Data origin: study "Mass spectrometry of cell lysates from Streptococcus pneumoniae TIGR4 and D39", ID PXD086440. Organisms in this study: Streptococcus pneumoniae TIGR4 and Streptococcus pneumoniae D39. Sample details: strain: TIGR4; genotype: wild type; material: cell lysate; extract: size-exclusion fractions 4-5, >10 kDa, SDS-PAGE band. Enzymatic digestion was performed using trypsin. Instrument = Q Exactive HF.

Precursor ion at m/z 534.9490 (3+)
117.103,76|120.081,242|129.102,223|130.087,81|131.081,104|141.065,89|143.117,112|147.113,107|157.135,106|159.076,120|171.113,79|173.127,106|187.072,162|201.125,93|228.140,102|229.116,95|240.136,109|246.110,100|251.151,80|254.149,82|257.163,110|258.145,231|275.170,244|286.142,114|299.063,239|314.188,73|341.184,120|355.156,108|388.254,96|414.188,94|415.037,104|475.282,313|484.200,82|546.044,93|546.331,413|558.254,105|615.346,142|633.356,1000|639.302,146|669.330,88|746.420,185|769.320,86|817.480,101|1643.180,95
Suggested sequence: ADVQGSVEALSASLQK
Reliability: 99%
Error: -0.6 ppm; Explained intensity: 60%; Backbone bonds with an ion: 10 of 15; Source protein: Translation initiation factor IF-2 (infB, Q04LW0); Organism: Streptococcus pneumoniae; Neutral mass: 1601.825 Da
Fragment ions: {"y(1)-H2O": 129.102, "y(1)-NH3": 130.087, "y(1)": 147.113, "a(2)": 159.076, "LS-CO internal": 173.127, "b(2)": 187.072, "LS internal": 201.125, "SAS internal": 246.110, "y(2)-H2O": 257.163, "a(3)": 258.145, "y(2)": 275.170, "b(3)": 286.142, "y(3)": 388.254, "y(4)": 475.282, "y(5)": 546.331, "b(6)": 558.254, "y(6)-H2O": 615.346, "y(6)": 633.356, "b(7)-H2O": 639.302, "y(8)": 817.480}